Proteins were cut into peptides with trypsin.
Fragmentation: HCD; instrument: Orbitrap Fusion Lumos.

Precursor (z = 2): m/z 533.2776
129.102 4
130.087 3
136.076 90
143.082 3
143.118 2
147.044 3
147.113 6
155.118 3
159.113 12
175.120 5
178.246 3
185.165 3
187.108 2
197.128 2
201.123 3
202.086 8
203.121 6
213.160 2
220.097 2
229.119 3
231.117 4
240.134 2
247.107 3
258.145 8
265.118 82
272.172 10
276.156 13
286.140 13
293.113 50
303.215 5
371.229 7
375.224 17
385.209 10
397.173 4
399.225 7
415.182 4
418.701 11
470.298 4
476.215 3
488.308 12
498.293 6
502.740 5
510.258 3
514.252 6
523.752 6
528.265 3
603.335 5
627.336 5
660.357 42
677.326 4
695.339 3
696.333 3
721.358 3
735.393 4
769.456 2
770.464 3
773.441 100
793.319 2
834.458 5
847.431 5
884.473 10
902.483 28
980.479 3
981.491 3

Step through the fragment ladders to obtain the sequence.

Precursor m/z 533.2776, charge 2+, neutral mass 1064.541 Da.

y series, read from the C-terminus, starting from water plus a proton (19.018):
y1 147.113: +128.095 = K
y2 276.156: +129.043 = E
y3 375.224: +99.068 = V
y4 488.308: +113.084 = L/I
y5 603.335: +115.027 = D
y6 660.357: +57.022 = G
y7 773.441: +113.084 = L/I
y8 902.483: +129.042 = E
Spacing between the final y ion and MH+: 163.06 = Y

Match: YELGDIVEK, calculated mass 1064.539 Da. These steps cannot tell L from I.

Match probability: 99%
Peak labels: 147.11 [y1], 276.16 [y2], 375.22 [y3], 488.31 [y4], 603.34 [y5], 660.36 [y6], 773.44 [y7], 902.48 [y8], 293.11 [b2], 129.10 [y1-H2O], 130.09 [y1-NH3], 258.15 [y2-H2O], 470.30 [y4-H2O], 884.47 [y8-H2O], 265.12 [a2], 185.17 [internal-IV-CO], 201.12 [internal-DI-CO], 213.16 [internal-IV], 229.12 [internal-DI], 286.14 [internal-LGD], 385.21 [internal-GDIV], 399.23 [internal-LGDI], 415.18 [internal-ELGD], 136.08 [Imm-Y]